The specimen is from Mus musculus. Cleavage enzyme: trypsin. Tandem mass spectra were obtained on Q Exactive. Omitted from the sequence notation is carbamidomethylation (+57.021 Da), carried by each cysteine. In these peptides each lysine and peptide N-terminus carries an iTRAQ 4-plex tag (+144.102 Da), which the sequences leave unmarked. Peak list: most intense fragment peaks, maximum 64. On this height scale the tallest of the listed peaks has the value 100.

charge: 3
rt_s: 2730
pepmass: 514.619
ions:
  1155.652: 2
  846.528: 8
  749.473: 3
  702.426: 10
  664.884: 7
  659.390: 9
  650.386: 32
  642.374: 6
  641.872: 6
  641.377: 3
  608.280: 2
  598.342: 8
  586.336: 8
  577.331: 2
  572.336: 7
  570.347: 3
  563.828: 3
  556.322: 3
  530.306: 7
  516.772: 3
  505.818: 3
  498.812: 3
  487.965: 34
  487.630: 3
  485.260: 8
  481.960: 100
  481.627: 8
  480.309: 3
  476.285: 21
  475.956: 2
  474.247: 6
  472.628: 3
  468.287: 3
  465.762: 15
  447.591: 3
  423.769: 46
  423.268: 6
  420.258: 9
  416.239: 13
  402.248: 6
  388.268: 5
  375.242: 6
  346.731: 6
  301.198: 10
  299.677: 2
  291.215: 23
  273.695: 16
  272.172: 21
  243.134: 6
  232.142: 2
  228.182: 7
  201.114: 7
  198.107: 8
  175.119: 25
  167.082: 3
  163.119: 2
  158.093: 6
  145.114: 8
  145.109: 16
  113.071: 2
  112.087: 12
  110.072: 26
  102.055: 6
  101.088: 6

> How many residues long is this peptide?
A total of 9 residues.

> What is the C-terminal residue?
It is lysine (K).

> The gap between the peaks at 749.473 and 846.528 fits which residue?
The residue mass of proline (P) is 97.053, which matches the gap of 97.055.

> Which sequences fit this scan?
{"RDS[Phospho]LPGKEK": 0.99}

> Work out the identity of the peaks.
102.055 immonium E, 112.087 immonium R-NH3, 145.109 cleaved tag, 243.134 b3-H3PO4++, 291.215 y1, 299.677 b4-H3PO4++, 346.731 y3++, 375.242 y4++, 402.248 y2-H2O, 416.239 b2, 420.258 y2, 423.769 y5++, 480.309 y6++, 481.960 precursor-H3PO4+++, 485.260 b3-H3PO4, 556.322 internal-PGKE, 572.336 y8-H3PO4++, 577.331 b8-H3PO4++, 598.342 b4-H3PO4, 749.473 y4, 846.528 y5